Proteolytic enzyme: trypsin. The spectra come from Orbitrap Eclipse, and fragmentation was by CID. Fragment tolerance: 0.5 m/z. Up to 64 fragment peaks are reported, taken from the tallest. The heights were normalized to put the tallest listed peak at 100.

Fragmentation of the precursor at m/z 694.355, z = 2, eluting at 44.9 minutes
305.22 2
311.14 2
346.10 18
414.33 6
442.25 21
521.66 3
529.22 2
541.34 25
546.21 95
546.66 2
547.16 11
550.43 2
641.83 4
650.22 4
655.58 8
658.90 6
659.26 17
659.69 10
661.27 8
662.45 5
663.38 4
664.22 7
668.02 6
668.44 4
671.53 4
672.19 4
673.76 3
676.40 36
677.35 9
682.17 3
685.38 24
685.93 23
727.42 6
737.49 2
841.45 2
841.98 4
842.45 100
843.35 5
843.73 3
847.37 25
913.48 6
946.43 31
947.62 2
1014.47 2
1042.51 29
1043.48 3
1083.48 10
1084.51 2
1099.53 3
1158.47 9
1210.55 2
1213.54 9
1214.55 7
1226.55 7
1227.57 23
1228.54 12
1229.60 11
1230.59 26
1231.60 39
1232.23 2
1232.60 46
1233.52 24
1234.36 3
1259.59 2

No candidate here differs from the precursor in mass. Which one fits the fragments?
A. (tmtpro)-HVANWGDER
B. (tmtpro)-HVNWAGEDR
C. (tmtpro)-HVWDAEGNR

C = (tmtpro)-HVWDAEGNR. Matching b and y ions: 7 for A, 8 for B and 15 for C.

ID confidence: near certain, 99%
Assigned peaks: 346.10 = y(3)+, 414.33 = a(1)+, 442.25 = b(1)+, 529.22 = y(5)-NH3+, 541.34 = b(2)+, 546.21 = y(5)+, 661.27 = y(6)+, 685.38 = prec-H2O++, 727.42 = b(3)+, 842.45 = b(4)+, 843.35 = b(4)+ isotope, 847.37 = y(7)+, 913.48 = b(5)+, 946.43 = y(8)+, 947.62 = y(8)+ isotope, 1014.47 = a(6)+, 1042.51 = b(6)+, 1043.48 = b(6)+ isotope, 1099.53 = b(7)+, 1213.54 = b(8)+, 1214.55 = b(8)+ isotope